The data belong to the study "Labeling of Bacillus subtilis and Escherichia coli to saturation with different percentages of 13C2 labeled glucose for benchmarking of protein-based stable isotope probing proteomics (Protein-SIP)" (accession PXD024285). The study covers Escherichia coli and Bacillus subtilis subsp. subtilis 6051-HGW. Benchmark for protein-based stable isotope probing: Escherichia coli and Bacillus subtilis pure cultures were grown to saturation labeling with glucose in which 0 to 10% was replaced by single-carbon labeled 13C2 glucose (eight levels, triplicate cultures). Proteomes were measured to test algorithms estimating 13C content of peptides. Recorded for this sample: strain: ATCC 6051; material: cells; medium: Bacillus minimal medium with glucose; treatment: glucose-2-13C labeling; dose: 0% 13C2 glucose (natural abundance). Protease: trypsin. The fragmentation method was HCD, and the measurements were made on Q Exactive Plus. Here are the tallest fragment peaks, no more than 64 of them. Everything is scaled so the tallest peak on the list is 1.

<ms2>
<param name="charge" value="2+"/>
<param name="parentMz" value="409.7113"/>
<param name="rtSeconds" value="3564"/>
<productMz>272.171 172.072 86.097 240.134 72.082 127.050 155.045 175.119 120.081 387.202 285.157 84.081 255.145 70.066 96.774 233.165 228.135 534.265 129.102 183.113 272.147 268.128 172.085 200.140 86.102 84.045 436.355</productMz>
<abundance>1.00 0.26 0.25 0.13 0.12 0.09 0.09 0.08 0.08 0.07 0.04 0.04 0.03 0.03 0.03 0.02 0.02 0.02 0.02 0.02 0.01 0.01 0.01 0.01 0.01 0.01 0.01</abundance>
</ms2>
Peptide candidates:
1) GNLFDPR (0.98)
Modifications: none; Theoretical neutral mass: 817.4083 Da; Error: -0.2 ppm; Cleavages seen: 5 of 6; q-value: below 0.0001; Precursor neutral mass: 817.408 Da; Residues whose order the peaks leave open: G1-N2
Interpreted peaks:
ion	m/z
imm. P	70.066
imm. L/I	86.097
imm. F	120.081
b2-NH3	155.045
b2	172.072
y1	175.119
int NL-CO	200.140
int NL	228.135
y2-NH3	255.145
b3-NH3	268.128
y2	272.171
b3	285.157
y3	387.202
y4	534.265